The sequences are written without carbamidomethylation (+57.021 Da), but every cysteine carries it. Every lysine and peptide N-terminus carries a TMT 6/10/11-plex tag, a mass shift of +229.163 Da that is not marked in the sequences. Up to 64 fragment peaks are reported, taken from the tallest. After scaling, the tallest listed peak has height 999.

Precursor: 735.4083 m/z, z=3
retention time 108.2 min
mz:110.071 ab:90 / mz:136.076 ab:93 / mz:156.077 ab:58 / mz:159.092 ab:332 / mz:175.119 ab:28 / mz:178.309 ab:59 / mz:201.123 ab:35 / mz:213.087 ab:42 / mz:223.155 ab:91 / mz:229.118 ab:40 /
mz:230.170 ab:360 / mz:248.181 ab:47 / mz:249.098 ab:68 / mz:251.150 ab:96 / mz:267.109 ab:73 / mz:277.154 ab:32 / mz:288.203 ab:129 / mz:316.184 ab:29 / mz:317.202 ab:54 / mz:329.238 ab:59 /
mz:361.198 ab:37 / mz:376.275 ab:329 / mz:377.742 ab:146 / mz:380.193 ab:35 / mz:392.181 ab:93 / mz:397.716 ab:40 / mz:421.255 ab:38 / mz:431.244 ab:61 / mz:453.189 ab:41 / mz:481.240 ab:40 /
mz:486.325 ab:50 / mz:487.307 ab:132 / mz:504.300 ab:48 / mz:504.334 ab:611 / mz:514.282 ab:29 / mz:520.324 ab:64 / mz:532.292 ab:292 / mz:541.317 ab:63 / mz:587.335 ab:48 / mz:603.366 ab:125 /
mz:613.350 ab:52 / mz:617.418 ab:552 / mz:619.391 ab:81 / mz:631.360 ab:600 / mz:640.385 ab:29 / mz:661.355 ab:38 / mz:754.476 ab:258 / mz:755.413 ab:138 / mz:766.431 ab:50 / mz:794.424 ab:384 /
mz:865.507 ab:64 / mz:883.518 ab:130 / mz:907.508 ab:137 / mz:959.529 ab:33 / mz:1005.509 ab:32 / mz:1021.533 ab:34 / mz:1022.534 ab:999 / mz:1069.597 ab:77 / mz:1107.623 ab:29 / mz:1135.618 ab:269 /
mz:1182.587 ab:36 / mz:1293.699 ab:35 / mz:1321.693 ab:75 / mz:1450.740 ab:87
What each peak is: b7 = 1022.534 | y2 = 504.334 | b4 = 631.360 | y3 = 617.418 | b5 = 794.424 | intact tag = 230.170 | Imm-W = 159.092 | y1 = 376.275 | b3 = 532.292 | b8 = 1135.618 | y4 = 754.476 | y4^2 = 377.742 | b6 = 907.508 | y2-17 = 487.307 | y5 = 883.518 | a4 = 603.366 | int(HL) = 251.150 | Imm-Y = 136.076 | int(YLD) = 392.181 | int(HL-28) = 223.155 | Imm-H = 110.071 | b10 = 1450.740 | y6 = 1069.597 | b9 = 1321.693 | int(EH) = 267.109 | int(EH-18) = 249.098 | y5-18 = 865.507 | b2 = 431.244 | b1 = 317.202 | b4-18 = 613.350 | y2-18 = 486.325 | a5 = 766.431 | a3 = 504.300 | int(WEH) = 453.189 | int(LD) = 229.118 | a9 = 1293.699 | int(EHL) = 380.193 | int(TV) = 201.123 | int(YL) = 277.154 | b7-17 = 1005.509 | a8 = 1107.623 | b3-18 = 514.282
Proposed peptide: SNTVYLDLWEHLQK, high, 99%
Precursor error: -0.6 ppm
Matched intensity: 86%
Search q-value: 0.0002
Source protein: Aminopeptidase N (Anpep, P97449)
Measured neutral mass: 2203.203 Da
Peptide ends: one end was not made by the enzyme

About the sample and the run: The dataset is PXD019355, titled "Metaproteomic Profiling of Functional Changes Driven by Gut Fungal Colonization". The biological material was derived from Mus musculus. Sample conditions: material: jejunal tissue. Cleavage enzyme: trypsin. Setup: Orbitrap Fusion Lumos, HCD.